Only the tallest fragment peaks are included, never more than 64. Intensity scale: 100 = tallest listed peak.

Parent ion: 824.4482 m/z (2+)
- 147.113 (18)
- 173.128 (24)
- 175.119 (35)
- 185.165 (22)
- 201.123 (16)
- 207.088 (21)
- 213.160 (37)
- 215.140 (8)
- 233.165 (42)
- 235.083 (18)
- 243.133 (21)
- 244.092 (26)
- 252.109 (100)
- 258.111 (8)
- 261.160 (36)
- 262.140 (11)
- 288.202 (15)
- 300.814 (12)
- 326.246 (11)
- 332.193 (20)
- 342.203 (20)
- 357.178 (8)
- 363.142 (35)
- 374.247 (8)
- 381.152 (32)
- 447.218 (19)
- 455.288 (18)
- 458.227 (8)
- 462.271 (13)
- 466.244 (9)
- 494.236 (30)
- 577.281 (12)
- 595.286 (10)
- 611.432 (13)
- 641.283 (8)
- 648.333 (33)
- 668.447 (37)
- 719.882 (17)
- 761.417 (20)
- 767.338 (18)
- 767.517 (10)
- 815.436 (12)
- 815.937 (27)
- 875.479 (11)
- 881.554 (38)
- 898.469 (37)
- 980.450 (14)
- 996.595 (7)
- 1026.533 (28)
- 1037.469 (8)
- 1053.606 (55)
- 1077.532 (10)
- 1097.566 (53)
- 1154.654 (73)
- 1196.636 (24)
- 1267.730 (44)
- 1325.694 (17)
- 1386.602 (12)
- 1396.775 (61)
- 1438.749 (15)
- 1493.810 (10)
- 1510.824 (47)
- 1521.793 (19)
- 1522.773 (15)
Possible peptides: {"HNELTGDNVGPLILR": "almost certain"}
Modifications: none | Chemical formula: C71H118N22O23 | Calculated mass: 1646.8740 Da | Bonds covered: 12 of 14 | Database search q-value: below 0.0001 | Source protein: CDGSH iron-sulfur domain-containing protein 2 (Cisd2, A0ABK0LB68) | Residues: 117-131 | Protein's organism: Rattus norvegicus | Neutral mass: 1646.882 Da
Peak labels:
| m/z | ion |
|---|---|
| 175.12 | y1 |
| 215.14 | internal LT |
| 235.08 | b2-NH3 |
| 243.13 | internal EL |
| 244.09 | internal NE |
| 252.11 | b2 |
| 288.20 | y2 |
| 357.18 | internal NEL |
| 363.14 | b3-H2O |
| 381.15 | b3 |
| 458.23 | internal NELT |
| 466.24 | a4 |
| 494.24 | b4 |
| 577.28 | b5-H2O |
| 595.29 | b5 |
| 611.43 | y5 |
| 668.45 | y6 |
| 767.34 | b7 |
| 767.52 | y7 |
| 815.44 | precursor-H2O^2 |
| 815.94 | precursor-NH3^2 |
| 881.55 | y8 |
| 980.45 | b9 |
| 996.60 | y9 |
| 1037.47 | b10 |
| 1053.61 | y10 |
| 1154.65 | y11 |
| 1267.73 | y12 |
| 1396.78 | y13 |
| 1493.81 | y14-NH3 |
| 1510.82 | y14 |

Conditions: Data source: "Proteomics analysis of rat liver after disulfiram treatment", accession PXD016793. Sample origin: Rattus norvegicus. The sample: strain: Sprague-Dawley; material: liver; treatment: none (standard diet alone); dose: 0 mg/kg body weight; medium: standard diet; time: 12 weeks. Enzyme: trypsin. The instrument was Q Exactive, and the fragmentation method was HCD.